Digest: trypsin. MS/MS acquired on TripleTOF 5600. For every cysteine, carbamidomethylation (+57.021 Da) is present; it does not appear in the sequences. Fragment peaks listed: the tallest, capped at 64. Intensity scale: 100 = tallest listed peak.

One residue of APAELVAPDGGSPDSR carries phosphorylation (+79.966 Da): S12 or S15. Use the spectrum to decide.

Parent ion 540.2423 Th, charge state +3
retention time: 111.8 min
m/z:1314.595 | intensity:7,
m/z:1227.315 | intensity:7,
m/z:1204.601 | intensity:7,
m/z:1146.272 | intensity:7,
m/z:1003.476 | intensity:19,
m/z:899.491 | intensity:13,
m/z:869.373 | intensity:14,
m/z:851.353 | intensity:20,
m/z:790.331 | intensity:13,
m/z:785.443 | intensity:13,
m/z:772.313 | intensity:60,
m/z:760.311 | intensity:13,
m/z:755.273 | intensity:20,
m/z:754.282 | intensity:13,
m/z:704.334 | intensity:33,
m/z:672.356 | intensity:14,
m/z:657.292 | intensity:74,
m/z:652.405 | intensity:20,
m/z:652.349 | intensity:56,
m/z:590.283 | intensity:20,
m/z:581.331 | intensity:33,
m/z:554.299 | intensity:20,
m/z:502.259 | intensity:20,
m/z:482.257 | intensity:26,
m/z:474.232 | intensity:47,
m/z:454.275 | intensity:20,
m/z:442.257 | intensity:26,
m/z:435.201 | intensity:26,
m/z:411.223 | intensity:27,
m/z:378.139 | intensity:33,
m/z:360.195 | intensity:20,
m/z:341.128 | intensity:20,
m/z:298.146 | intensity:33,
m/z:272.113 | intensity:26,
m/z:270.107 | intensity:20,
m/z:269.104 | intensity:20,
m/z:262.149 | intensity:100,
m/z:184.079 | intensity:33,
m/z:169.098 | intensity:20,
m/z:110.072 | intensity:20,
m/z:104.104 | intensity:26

ion(s): y2 at 262.149 and y4 at 474.232 | fits: S12 | does not fit: S15. The modification sits at S12, so the peptide is APAELVAPDGGS(ph)PDSR.

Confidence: almost certain
Assigned peaks: y2 = 262.15; y7-H3PO4 = 657.29; y8-H3PO4 = 772.31; y4 = 474.23; y7²⁺ = 378.14; b6 = 581.33; internal PAEL = 411.22; b5 = 482.26; b2 = 169.10; internal PDG = 270.11; y7 = 755.27; y9-H3PO4 = 869.37